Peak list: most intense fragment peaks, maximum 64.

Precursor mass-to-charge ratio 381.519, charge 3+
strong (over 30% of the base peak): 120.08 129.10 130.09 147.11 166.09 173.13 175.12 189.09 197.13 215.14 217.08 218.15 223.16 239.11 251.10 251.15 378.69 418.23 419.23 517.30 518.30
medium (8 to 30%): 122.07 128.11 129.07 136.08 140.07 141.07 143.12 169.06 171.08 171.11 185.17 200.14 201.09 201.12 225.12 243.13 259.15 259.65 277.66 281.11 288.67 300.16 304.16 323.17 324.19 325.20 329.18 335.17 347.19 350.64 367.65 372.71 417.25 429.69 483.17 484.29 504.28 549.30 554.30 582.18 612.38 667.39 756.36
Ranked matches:
1) EGTVSDHIER (fairly confident)
Chemical formula: C46H75N15O19
Intensity explained: 10%
Bonds covered: 6 of 9
Protein match: Phosphorylase b kinase regulatory subunit beta (PHKB, Q93100)
Residues: 759-768
Organism: Homo sapiens
Neutral mass: 1141.535 Da
Annotation:
mz,ion
169.06,b(2)-H2O
175.12,y(1)
277.66,y(4)^2+
304.16,y(2)
335.17,y(5)^2+
378.69,y(6)^2+
417.25,y(3)
554.30,y(4)
756.36,y(6)

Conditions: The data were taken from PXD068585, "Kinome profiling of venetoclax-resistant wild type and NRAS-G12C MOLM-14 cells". Species sampled: Homo sapiens. The digest was prepared with trypsin. Fragmentation: HCD; instrument: Q Exactive HF.